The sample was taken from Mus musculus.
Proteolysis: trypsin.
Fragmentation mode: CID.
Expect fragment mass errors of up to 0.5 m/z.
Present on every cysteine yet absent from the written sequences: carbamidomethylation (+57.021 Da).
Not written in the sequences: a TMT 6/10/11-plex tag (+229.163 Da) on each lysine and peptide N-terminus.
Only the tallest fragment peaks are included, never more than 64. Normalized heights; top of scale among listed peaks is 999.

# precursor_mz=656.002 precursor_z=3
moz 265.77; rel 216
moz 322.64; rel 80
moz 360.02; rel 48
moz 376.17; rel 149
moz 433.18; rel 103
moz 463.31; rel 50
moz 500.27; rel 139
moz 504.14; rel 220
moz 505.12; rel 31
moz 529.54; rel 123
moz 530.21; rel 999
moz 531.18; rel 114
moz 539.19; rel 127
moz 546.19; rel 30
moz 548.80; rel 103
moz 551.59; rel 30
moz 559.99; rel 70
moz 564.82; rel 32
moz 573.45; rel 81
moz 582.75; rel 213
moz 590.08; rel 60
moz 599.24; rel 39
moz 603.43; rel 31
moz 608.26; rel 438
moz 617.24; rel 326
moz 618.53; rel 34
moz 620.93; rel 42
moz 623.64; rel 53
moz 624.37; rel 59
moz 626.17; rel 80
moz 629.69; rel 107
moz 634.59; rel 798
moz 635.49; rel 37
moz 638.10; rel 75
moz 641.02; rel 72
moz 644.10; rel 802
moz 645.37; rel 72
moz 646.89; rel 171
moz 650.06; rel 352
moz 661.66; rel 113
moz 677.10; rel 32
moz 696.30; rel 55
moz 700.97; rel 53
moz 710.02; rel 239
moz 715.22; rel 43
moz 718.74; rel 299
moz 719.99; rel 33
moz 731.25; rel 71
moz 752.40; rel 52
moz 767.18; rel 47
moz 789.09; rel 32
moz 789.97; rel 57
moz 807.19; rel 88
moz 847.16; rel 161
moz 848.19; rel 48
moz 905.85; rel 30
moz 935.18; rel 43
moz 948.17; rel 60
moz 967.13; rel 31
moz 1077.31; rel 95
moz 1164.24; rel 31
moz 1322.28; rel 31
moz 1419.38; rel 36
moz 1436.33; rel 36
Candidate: DSQTWTESSANPGK (firm, 99%)
Modifications: only the fixed ones; Elemental formula: C78[13C]8H134N20[15N]2O30; Matched intensity: 55%; Backbone bonds with an ion: 9 of 13; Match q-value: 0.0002; Measured neutral mass: 1964.984 Da
Fragment assignments:
y3^2	265.77
y4^2	322.64
y1	376.17
y2	433.18
y3	530.21
y3+i	531.18
b7^2	539.19
b8^2	582.75
b9-H2O^2	617.24
y4	644.10
parent-H2O^3	650.06
b10^2	661.66
b11-H2O^2	710.02
y5	715.22
b11^2	718.74
b12^2	767.18
b5	847.16
b5+i	848.19
b6	948.17
b7	1077.31
b8	1164.24
b11	1436.33